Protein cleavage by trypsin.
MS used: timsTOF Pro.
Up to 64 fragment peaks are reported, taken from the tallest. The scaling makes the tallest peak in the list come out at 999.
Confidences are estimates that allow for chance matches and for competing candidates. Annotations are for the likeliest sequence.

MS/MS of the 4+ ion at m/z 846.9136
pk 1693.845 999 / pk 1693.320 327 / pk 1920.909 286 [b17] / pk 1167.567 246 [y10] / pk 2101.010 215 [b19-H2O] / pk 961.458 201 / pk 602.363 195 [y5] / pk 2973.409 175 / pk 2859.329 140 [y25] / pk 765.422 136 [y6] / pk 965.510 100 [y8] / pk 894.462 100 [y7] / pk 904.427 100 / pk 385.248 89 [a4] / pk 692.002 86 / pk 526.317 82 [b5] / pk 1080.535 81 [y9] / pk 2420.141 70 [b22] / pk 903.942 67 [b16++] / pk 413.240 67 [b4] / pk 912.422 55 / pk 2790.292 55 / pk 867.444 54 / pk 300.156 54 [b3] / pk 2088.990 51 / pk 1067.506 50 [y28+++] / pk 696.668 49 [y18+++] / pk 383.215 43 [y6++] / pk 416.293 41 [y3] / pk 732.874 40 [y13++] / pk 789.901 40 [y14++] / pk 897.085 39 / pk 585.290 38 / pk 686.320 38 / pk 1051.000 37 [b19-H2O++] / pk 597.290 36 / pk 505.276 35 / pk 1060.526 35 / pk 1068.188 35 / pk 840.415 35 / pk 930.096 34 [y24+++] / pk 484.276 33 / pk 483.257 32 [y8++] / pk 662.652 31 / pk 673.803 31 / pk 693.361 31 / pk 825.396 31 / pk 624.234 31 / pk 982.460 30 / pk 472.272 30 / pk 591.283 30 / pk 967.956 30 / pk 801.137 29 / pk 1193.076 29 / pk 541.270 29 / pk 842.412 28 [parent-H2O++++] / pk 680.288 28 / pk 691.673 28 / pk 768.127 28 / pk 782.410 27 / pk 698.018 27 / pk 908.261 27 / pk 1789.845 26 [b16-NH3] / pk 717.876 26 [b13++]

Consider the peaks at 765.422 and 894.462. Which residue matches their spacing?
Difference 129.040, in line with glutamate (E) (residue mass 129.043).

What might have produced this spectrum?
LADLLATHDIAYHQEDNPTVSDAEYDALKR (confidence 99%)

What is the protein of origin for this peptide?
DNA ligase (ligA, B8H5Y7), residues 21 to 50.

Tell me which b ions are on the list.
b3, b4, b5, b13, b16, b17 and b22.

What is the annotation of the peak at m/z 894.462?
m/z 894.462 corresponds to y7, i.e. the last 7 residues (EYDALKR), charge 1+.

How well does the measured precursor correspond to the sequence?
Error -0.5 ppm vs. calculated m/z 846.9140.